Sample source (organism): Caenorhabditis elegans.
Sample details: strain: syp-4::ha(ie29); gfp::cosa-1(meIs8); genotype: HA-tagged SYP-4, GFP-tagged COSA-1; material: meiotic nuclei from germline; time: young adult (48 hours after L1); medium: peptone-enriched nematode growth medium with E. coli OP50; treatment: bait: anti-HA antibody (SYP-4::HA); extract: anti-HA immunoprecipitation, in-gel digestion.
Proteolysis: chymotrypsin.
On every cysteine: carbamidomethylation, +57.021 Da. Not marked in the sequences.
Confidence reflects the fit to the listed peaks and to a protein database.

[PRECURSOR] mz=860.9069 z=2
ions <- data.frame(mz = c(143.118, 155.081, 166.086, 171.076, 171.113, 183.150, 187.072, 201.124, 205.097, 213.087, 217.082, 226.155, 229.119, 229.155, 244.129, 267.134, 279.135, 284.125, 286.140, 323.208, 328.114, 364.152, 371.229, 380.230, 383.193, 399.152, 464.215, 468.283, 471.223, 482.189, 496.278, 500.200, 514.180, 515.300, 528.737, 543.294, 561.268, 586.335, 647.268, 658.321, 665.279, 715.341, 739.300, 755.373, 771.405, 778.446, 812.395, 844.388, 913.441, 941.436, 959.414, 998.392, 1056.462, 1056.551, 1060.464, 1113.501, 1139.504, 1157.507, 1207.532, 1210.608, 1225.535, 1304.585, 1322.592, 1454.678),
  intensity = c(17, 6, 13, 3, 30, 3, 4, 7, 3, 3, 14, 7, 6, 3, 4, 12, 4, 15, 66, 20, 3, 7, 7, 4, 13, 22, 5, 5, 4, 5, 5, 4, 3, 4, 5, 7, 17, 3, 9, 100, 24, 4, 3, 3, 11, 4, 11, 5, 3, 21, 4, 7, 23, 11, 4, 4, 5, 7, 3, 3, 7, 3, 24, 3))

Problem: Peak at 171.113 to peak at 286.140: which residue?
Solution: The gap is 115.027, which matches aspartate (D), residue mass 115.027.

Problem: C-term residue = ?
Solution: It is phenylalanine (F).

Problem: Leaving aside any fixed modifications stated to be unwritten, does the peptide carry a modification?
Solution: No, nothing to report.

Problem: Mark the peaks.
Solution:
166.09,y1 +F
267.13,y2 +T
665.28,y6
1225.54,y11
1322.59,y12 +P
171.11,b2 +GL
286.14,b3 +D
496.28,b5 +LP
778.45,b8 +PKG
1210.61,b12
1454.68,b14 +ED
364.15,y3-H2O
647.27,y6-H2O
1207.53,y11-H2O
1304.59,y12-H2O
143.12,a2
468.28,a5
284.13,internal PGE
323.21,internal PPK
380.23,internal PPKG
399.15,internal DPGE
464.22,internal KGYD
500.20,internal PGEDT
543.29,internal PPKGY
561.27,internal PKGYD
658.32,internal PPKGYD

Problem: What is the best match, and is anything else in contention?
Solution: GLDLPPKGYDPGEDTF
How sure: 0.99
Alternatives: none

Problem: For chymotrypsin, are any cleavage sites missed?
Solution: The sequence shows 2: after L2 and Y9.